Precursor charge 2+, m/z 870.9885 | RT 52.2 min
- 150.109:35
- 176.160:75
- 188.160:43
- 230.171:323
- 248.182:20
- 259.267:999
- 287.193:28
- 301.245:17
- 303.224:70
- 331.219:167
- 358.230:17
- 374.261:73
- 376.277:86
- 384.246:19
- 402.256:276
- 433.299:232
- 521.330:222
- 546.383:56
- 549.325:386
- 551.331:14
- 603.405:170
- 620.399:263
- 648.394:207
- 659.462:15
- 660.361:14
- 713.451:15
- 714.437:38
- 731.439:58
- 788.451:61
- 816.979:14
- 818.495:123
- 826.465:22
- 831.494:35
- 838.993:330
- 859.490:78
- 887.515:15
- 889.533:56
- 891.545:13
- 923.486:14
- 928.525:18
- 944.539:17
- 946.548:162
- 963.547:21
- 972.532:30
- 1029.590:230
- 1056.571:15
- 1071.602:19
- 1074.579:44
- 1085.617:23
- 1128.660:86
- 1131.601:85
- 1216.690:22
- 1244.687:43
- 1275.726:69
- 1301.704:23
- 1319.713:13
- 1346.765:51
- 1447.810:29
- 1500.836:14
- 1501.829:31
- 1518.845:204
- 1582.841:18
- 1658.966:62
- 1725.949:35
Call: (tmt)-TAFVM(ox)GASQGIGK(tmt), 0.99
Mods: a TMT 6/10/11-plex tag on the N-terminus, oxidation on M5 and a TMT 6/10/11-plex tag on K13
Molecular formula: C71[13C]8H131N17[15N]2O22S
Calculated mass: 1739.9646 Da
Share of listed intensity explained: 67%
Bonds covered: 11 of 12
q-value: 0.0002
Protein match: NADPH-dependent reductase BacG (bacG, P39644)
Protein's organism: Bacillus subtilis
Observed mass: 1739.962 Da
Stretches of unproven order: S8-Q9
Peak assignments:
- 150.109:35 (?)
- 176.160:75 (?)
- 188.160:43 (?)
- 230.171:323 (intact tag)
- 248.182:20 (?)
- 259.267:999 (?)
- 287.193:28 (?)
- 301.245:17 (?)
- 303.224:70 (a1+)
- 331.219:167 (b1+)
- 358.230:17 (?)
- 374.261:73 (a2+)
- 376.277:86 (y1+)
- 384.246:19 (b2-H2O+)
- 402.256:276 (b2+)
- 433.299:232 (y2+)
- 521.330:222 (a3+)
- 546.383:56 (y3+)
- 549.325:386 (b3+)
- 551.331:14 (?)
- 603.405:170 (y4+)
- 620.399:263 (a4+)
- 648.394:207 (b4+)
- 659.462:15 (?)
- 660.361:14 (?)
- 713.451:15 (?)
- 714.437:38 (y5-NH3+)
- 731.439:58 (?)
- 788.451:61 (b6-CH4SO+)
- 816.979:14 (?)
- 818.495:123 (y6+)
- 826.465:22 (?)
- 831.494:35 (?)
- 838.993:330 (prec-CH4SO++)
- 859.490:78 (b7-CH4SO+)
- 887.515:15 (?)
- 889.533:56 (y7+)
- 891.545:13 (?)
- 923.486:14 (b7+)
- 928.525:18 (?)
- 944.539:17 (?)
- 946.548:162 (y8+)
- 963.547:21 (?)
- 972.532:30 (?)
- 1029.590:230 (y9-CH4SO+)
- 1056.571:15 (?)
- 1071.602:19 (?)
- 1074.579:44 (b9-CH4SO+)
- 1085.617:23 (?)
- 1128.660:86 (y10-CH4SO+)
- 1131.601:85 (b10-CH4SO+)
- 1216.690:22 (?)
- 1244.687:43 (b11-CH4SO+)
- 1275.726:69 (y11-CH4SO+)
- 1301.704:23 (b12-CH4SO+)
- 1319.713:13 (?)
- 1346.765:51 (y12-CH4SO+)
- 1447.810:29 (?)
- 1500.836:14 (?)
- 1501.829:31 (?)
- 1518.845:204 (?)
- 1582.841:18 (?)
- 1658.966:62 (?)
- 1725.949:35 (?)

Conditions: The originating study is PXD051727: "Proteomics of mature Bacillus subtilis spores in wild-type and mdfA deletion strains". The sample material stems from Bacillus subtilis PY79. The sample: strain: PY79; material: mature spores; extract: high pH reversed-phase peptide fraction; fraction: 7. Digestion of the proteins employed trypsin. Run on Orbitrap Fusion.